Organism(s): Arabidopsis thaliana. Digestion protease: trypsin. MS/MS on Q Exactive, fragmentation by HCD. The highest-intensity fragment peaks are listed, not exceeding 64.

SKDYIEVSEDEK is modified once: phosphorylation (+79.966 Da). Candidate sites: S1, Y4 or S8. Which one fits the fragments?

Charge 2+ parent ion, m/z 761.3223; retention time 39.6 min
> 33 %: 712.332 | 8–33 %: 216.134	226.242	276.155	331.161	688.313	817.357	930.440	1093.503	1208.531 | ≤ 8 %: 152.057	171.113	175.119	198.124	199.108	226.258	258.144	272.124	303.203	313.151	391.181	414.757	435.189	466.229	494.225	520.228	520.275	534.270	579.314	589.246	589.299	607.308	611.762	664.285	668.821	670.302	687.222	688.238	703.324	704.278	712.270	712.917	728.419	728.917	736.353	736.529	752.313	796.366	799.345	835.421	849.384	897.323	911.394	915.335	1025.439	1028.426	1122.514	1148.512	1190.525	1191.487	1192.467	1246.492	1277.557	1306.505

A fit to b4 at 494.225, b5 at 607.308 and y5 at 687.222 is obtained with S8 and not with Y4. For b2 at 216.134, b3 at 331.161 and b5 at 607.308, S8 gives a match and placement on S1 gives none. Localized to S8: SKDYIEVS[+79.9663]EDEK.

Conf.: 99%
Peak identities:
198.124 b2-H2O
199.108 b2-NH3
216.134 b2
258.144 y2-H2O
276.155 y2
313.151 b3-H2O
331.161 b3
391.181 y3
466.229 a4
494.225 b4
520.228 y4
520.275 internal-KDYI
579.314 a5
589.246 y5-H3PO4
589.299 b5-H2O
607.308 b5
668.821 y11-H3PO4^2
687.222 y5
688.313 y6-H3PO4
712.332 prec-H3PO4^2
736.353 b6
752.313 prec-H2O^2
817.357 y7-H3PO4
835.421 b7
897.323 y7-H2O
915.335 y7
930.440 y8-H3PO4
1028.426 y8
1093.503 y9-H3PO4
1148.512 b10-H3PO4
1191.487 y9
1208.531 y10-H3PO4
1246.492 b10
1277.557 b11-H3PO4
1306.505 y10